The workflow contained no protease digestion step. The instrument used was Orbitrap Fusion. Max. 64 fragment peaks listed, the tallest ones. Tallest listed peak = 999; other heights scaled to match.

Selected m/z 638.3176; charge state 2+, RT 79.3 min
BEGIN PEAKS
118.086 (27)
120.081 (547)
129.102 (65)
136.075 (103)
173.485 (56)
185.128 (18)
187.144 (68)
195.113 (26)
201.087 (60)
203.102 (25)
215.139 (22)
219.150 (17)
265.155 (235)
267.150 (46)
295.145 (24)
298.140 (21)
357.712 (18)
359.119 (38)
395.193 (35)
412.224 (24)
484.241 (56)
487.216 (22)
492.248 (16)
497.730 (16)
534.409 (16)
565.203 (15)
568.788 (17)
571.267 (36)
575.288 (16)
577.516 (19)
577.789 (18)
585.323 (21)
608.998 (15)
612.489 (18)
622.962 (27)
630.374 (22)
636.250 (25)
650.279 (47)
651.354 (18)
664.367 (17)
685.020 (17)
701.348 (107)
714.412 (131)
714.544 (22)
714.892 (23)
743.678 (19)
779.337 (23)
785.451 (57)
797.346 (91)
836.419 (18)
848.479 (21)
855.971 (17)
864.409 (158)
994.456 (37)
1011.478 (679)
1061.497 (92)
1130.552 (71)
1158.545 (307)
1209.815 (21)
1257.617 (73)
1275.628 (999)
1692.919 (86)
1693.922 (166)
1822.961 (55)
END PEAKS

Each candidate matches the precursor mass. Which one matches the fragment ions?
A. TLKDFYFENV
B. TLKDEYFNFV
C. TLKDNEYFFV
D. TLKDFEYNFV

Answer: C

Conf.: very high
Assigned peaks:
y1 118.086
y2 265.155
y3 412.224
y4 575.288
y8 1061.497
b2 215.139
b6 701.348
b7 864.409
b8 1011.478
b9 1158.545
b8-NH3 994.456
b8-NH3++ 497.730
b9-NH3++ 571.267
a2 187.144
a7 836.419
a9 1130.552
precursor 1275.628
int(FF-CO) 267.150
int(FF) 295.145
int(DNE) 359.119
int(KDNE) 487.216
imm. F 120.081
imm. Y 136.075